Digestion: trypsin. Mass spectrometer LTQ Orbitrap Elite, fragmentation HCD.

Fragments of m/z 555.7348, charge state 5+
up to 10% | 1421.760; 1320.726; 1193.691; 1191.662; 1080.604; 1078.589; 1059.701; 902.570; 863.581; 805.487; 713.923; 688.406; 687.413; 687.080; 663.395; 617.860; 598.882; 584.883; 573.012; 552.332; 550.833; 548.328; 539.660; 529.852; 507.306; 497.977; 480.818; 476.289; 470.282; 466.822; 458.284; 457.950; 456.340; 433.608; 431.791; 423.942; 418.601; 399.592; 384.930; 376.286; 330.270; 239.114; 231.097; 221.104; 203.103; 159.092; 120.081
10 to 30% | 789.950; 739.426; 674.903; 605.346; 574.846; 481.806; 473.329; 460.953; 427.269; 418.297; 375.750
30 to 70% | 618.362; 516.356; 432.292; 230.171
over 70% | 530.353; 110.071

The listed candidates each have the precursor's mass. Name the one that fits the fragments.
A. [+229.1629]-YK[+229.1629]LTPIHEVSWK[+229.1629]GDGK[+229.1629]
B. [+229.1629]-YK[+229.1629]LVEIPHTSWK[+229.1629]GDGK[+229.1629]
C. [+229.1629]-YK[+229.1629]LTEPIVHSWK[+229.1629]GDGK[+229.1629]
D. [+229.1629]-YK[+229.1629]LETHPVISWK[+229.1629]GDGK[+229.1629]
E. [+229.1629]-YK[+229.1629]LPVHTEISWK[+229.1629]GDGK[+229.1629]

Final answer: E, [+229.1629]-YK[+229.1629]LPVHTEISWK[+229.1629]GDGK[+229.1629]. Matched b and y ions stand at 8 for A, 8 for B, 8 for C, 11 for D and 18 for E.

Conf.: 99%
Fragment matches: {"y3 +DGK[+229.1629]": 548.328, "y4 +G": 605.346, "y5 2+ +K[+229.1629]": 481.806, "y6 2+ +W": 574.846, "y7 2+ +S": 618.362, "y8 2+ +I": 674.903, "y9 2+ +E": 739.426, "y10 2+ +T": 789.950, "b2 2+ +[+229.1629]-YK[+229.1629]": 375.750, "b3 +L": 863.581, "b3 2+": 432.292, "b4 2+ +P": 480.818, "b5 +V": 1059.701, "b5 2+": 530.353, "b6 2+ +H": 598.882, "b6 3+": 399.592, "b8 2+ +TE": 713.923, "b8 3+": 476.289, "precursor-NH3 5+": 552.332, "internal-TE-CO": 203.103, "internal-HT-H2O": 221.104, "internal-TE": 231.097, "internal-HT": 239.114, "imm H": 110.071, "imm W": 159.092, "intact tag": 230.171}